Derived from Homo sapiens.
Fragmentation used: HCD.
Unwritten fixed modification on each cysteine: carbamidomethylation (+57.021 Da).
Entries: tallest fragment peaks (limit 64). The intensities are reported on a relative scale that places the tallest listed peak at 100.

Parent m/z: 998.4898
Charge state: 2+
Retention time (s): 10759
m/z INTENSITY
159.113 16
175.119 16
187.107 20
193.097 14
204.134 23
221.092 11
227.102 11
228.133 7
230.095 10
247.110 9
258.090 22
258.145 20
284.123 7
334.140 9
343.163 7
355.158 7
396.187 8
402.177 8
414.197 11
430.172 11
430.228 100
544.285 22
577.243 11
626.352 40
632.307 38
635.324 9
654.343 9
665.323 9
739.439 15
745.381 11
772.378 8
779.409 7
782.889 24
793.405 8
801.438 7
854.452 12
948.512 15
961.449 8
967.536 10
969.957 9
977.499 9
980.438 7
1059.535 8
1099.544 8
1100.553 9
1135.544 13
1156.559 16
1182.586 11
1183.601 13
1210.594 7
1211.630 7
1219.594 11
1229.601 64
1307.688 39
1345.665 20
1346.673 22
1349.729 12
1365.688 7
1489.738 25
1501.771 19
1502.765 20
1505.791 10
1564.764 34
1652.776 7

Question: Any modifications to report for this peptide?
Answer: Modifications to report: none.

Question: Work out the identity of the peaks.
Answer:
159.113	a2
187.107	b2
204.134	y2
258.145	b3
284.123	PEG internal
343.163	ASSP internal
414.197	b5-H2O
430.228	y4
626.352	y6
654.343	y12++
739.439	y7
782.889	y14++
854.452	y8
967.536	y9
1307.688	y12
1564.764	y14

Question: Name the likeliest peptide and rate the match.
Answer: SVASSPCPNELDLPVPEGK
Estimated probability: 99%
Other candidates: none

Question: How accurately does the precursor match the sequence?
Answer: The calculated value is m/z 998.4882, and the resulting error is +1.6 ppm.

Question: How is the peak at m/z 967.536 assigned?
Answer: The ion y9 accounts for m/z 967.536: the last 9 residues (LDLPVPEGK), charge 1+.

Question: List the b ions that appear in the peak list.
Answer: b2 and b3.

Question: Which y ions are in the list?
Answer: y2, y4, y6, y7, y8, y9, y12 and y14.